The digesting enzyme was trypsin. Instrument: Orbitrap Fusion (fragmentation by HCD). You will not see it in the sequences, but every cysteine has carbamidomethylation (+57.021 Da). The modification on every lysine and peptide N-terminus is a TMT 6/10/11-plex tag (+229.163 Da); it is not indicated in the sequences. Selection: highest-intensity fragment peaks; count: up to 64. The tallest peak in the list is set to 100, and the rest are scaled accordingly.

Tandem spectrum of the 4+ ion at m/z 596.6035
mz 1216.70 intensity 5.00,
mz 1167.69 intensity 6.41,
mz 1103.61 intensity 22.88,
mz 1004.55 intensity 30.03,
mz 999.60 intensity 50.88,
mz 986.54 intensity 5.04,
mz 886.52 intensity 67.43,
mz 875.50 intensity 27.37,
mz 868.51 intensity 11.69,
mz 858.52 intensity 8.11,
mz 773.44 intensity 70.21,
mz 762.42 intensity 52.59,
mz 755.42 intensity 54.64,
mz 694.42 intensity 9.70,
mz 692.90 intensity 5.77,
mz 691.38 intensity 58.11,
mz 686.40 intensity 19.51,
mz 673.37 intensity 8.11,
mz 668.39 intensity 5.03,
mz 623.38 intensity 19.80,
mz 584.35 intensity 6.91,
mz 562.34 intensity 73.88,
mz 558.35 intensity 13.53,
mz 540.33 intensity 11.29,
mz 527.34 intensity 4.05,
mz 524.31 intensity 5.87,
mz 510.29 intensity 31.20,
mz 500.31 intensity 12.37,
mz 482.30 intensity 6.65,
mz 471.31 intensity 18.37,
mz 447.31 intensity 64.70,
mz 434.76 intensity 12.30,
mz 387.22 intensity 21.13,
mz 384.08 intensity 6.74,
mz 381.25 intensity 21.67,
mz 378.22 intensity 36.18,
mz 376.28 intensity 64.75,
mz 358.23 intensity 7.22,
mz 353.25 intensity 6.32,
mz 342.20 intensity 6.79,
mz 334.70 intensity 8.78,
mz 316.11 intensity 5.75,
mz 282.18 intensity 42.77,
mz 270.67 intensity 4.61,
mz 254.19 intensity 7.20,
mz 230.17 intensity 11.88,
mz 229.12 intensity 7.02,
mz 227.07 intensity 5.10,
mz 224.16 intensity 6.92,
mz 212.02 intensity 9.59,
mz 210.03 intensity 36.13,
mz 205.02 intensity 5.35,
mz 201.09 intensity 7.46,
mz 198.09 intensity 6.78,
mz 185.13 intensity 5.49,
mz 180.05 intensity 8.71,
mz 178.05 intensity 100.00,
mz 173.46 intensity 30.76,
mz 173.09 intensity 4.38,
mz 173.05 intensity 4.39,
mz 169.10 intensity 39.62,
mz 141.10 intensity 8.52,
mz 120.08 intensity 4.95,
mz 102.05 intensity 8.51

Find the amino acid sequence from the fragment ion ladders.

Neutral mass 2382.385 Da (precursor m/z 596.6035, 4+).

y ions read from the C-terminal end; the starting point is water plus a proton (19.018):
y1 376.28: +357.26 = K(+229.16)
y2 447.31: +71.03 = A
y3 562.34: +115.03 = D
y4 691.38: +129.04 = E
y5 762.42: +71.04 = A
y6 875.50: +113.08 = L/I
y7 1004.55: +129.05 = E
y8 1103.61: +99.06 = V
y9 1216.70: +113.09 = L/I
How far from the last y ion to MH+? 1166.69 = a stretch of undetermined residues

b-ion series, N-terminus onward, starting at 1.007 (a proton):
b1 358.23: +357.22 = Q with the terminal +229.16
b2 471.31: +113.08 = L/I
b3 558.35: +87.04 = S
b4 686.40: +128.05 = Q
b5 773.44: +87.04 = S
b6 886.52: +113.08 = L/I
b7 999.60: +113.08 = L/I
b9 1167.69: +168.09 = a gap consistent with A + P

What the steps support is QLSQSLL(168.09 Da)LVELAEDAK; they leave the rest open. L stands for leucine or isoleucine, which have the same mass.

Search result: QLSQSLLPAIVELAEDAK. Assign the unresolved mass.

- PA: calculated 168.090, observed 168.09
Total: 2382.378 Da calculated, 2382.385 Da from the precursor.

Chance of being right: 0.99
Fragment ions:
y1+: 376.28
y2+: 447.31
y2++: 224.16
y3+: 562.34
y4+: 691.38
y5+: 762.42
y6+: 875.50
y7+: 1004.55
y8+: 1103.61
y9+: 1216.70
y11++: 692.90
b1+: 358.23
b2+: 471.31
b3+: 558.35
b4+: 686.40
b5+: 773.44
b6+: 886.52
b7+: 999.60
b9+: 1167.69
y4-H2O+: 673.37
y7-H2O+: 986.54
b3-H2O+: 540.33
b4-H2O+: 668.39
b5-H2O+: 755.42
b6-H2O+: 868.51
a6+: 858.52
internal PA-CO: 141.10
internal PA: 169.10
internal AE-CO: 173.09
internal AI: 185.13
internal AE: 201.09
internal VE: 229.12
internal LPA: 282.18
internal AED: 316.11
internal IVE: 342.20
internal PAIV: 381.25
internal PAIVE: 510.29
internal PAIVEL: 623.38
imm E: 102.05
intact tag: 230.17